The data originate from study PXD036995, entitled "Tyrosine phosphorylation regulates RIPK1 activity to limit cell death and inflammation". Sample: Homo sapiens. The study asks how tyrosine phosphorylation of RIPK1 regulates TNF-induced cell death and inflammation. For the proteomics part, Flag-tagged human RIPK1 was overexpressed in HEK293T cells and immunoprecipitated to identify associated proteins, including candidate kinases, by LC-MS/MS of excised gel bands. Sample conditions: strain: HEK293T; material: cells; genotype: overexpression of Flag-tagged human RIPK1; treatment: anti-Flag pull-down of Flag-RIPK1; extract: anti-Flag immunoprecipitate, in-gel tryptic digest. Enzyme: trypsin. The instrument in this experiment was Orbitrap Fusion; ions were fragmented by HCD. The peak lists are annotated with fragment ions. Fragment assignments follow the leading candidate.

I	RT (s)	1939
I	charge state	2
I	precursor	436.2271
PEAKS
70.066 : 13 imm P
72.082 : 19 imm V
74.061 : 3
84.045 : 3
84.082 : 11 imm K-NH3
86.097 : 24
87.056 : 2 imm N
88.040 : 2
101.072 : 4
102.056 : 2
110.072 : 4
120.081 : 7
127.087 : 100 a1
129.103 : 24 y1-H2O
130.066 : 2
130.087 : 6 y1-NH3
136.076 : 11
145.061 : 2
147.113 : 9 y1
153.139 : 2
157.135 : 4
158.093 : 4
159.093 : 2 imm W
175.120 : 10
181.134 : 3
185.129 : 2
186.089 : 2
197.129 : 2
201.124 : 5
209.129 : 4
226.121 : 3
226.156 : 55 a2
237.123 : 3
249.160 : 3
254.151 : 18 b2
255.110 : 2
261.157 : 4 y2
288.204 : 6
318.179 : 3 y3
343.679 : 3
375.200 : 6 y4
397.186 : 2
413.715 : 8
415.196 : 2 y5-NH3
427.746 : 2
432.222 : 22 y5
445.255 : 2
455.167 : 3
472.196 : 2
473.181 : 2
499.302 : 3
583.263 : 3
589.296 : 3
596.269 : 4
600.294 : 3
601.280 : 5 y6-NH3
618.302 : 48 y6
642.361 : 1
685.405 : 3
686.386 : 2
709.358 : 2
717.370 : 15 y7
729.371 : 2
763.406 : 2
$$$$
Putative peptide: [+57.0215]-PVWGGGNK
Posterior probability: 85%
Other candidates: none close
Theoretical neutral mass: 870.4348 Da | Precursor error: +5.6 ppm | Explained intensity: 68% | Bond coverage: 7 of 7 | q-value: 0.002 | Taxon: Homo sapiens | Precursor neutral mass: 870.440 Da